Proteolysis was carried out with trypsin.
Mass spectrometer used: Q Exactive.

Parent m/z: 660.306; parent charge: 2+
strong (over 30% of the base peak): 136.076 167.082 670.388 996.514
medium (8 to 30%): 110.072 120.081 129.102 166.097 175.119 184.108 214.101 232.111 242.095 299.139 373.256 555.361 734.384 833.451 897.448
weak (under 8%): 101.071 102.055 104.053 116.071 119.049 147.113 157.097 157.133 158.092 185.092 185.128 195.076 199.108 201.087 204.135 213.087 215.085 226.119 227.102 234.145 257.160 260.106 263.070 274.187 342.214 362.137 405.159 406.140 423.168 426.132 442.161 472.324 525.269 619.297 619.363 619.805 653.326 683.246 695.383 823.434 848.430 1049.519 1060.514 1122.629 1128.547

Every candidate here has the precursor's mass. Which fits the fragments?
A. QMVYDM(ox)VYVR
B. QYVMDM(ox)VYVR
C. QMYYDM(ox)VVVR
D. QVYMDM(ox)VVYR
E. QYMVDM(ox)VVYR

Best fit: C

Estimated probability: 99%
Fragment ions: 175.119 y1, 274.187 y2, 373.256 y3, 472.324 y4, 619.363 y5, 734.384 y6, 897.448 y7, 1060.514 y8, 260.106 b2, 423.168 b3, 158.092 y1-17, 257.160 y2-17, 555.361 y5-64, 670.388 y6-64, 833.451 y7-64, 996.514 y8-64, 242.095 b2-18, 405.159 b3-18, 406.140 b3-17, 683.246 b5-18, 101.071 a1, 232.111 a2, 263.070 DM(ox) internal, 362.137 DM(ox)V internal, 426.132 YDM(ox) internal, 442.161 YYD internal, 104.053 Imm-M, 136.076 Imm-Y